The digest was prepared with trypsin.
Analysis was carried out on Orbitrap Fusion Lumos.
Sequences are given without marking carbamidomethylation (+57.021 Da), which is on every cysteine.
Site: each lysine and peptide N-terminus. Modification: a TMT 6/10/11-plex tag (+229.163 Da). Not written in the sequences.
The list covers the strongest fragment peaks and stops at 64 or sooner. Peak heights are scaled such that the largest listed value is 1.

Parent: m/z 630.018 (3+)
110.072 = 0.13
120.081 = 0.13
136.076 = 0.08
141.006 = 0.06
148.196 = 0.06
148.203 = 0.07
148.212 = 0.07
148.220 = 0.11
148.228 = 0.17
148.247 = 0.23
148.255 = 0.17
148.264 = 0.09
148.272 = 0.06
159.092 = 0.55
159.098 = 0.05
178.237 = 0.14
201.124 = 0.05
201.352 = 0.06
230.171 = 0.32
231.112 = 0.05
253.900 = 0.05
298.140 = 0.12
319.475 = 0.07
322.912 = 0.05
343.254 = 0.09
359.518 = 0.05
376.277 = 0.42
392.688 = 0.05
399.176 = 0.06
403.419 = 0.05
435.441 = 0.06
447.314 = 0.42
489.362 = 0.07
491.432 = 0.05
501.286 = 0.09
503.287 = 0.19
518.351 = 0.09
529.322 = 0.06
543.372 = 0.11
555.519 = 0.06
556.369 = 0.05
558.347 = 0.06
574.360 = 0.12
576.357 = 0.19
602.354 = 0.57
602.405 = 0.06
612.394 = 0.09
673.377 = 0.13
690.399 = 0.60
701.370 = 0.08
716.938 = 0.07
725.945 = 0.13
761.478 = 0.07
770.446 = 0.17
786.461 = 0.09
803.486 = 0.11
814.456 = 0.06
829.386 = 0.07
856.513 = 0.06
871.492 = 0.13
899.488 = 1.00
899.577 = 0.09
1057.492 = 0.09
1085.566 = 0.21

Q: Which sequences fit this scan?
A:
  LCVPAEWINEAK, probability 99%

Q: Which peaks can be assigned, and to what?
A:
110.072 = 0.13 [?]
120.081 = 0.13 [?]
136.076 = 0.08 [?]
141.006 = 0.06 [?]
148.196 = 0.06 [?]
148.203 = 0.07 [?]
148.212 = 0.07 [?]
148.220 = 0.11 [?]
148.228 = 0.17 [?]
148.247 = 0.23 [?]
148.255 = 0.17 [?]
148.264 = 0.09 [?]
148.272 = 0.06 [?]
159.092 = 0.55 [Imm-W]
159.098 = 0.05 [?]
178.237 = 0.14 [?]
201.124 = 0.05 [?]
201.352 = 0.06 [?]
230.171 = 0.32 [tag ion]
231.112 = 0.05 [?]
253.900 = 0.05 [?]
298.140 = 0.12 [int(PAE)]
319.475 = 0.07 [?]
322.912 = 0.05 [?]
343.254 = 0.09 [b1]
359.518 = 0.05 [?]
376.277 = 0.42 [y1]
392.688 = 0.05 [?]
399.176 = 0.06 [?]
403.419 = 0.05 [?]
435.441 = 0.06 [?]
447.314 = 0.42 [y2]
489.362 = 0.07 [?]
491.432 = 0.05 [?]
501.286 = 0.09 [?]
503.287 = 0.19 [b2]
518.351 = 0.09 [?]
529.322 = 0.06 [?]
543.372 = 0.11 [?]
555.519 = 0.06 [?]
556.369 = 0.05 [?]
558.347 = 0.06 [y3-H2O]
574.360 = 0.12 [a3]
576.357 = 0.19 [y3]
602.354 = 0.57 [b3]
602.405 = 0.06 [?]
612.394 = 0.09 [?]
673.377 = 0.13 [y4-NH3]
690.399 = 0.60 [y4]
701.370 = 0.08 [?]
716.938 = 0.07 [?]
725.945 = 0.13 [?]
761.478 = 0.07 [?]
770.446 = 0.17 [b5]
786.461 = 0.09 [y5-NH3]
803.486 = 0.11 [y5]
814.456 = 0.06 [?]
829.386 = 0.07 [?]
856.513 = 0.06 [?]
871.492 = 0.13 [a6]
899.488 = 1.00 [b6]
899.577 = 0.09 [?]
1057.492 = 0.09 [?]
1085.566 = 0.21 [b7]

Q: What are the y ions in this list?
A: y1, y2, y3, y4 and y5.